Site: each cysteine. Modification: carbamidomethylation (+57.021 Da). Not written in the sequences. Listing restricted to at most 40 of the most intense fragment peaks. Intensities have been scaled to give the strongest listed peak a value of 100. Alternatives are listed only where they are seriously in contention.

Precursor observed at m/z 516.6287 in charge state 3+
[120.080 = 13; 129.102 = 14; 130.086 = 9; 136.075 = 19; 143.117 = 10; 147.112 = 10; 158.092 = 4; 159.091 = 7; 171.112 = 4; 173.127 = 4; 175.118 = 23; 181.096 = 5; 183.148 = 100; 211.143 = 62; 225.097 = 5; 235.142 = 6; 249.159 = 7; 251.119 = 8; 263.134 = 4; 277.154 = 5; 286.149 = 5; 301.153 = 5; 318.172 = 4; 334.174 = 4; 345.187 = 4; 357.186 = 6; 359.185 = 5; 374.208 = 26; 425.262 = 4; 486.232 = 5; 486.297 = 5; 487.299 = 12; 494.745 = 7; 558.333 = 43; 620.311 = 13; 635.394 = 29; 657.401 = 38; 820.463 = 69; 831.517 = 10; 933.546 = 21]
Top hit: SHQGPLPPVPLHLR
Estimated probability: 0.90
Competing matches: -
Elemental formula: C71H114N22O17 | Intensity explained: 15% | Bonds covered: 6 of 13 | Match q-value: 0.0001 | From protein: ATPase WRNIP1 (Wrnip1, Q91XU0) | Residues: 601-614 | Species: Mus musculus | Stretches of unproven order: S1-H2, Q3-L6, P8-V9, P10-L11, H12-L13
Fragment ions: y1 (175.118) | y3 (425.262) | y5 (635.394) | y7 (831.517) | b2 (225.097) | b6 (620.311) | b7(2+) (359.185) | y1-NH3 (158.092)

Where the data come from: Sampled organism(s): Mus musculus. Conditions of this sample: material: male germ cells; fraction: fraction 5. Proteolysis: trypsin. Instrument: Q Exactive HF, HCD.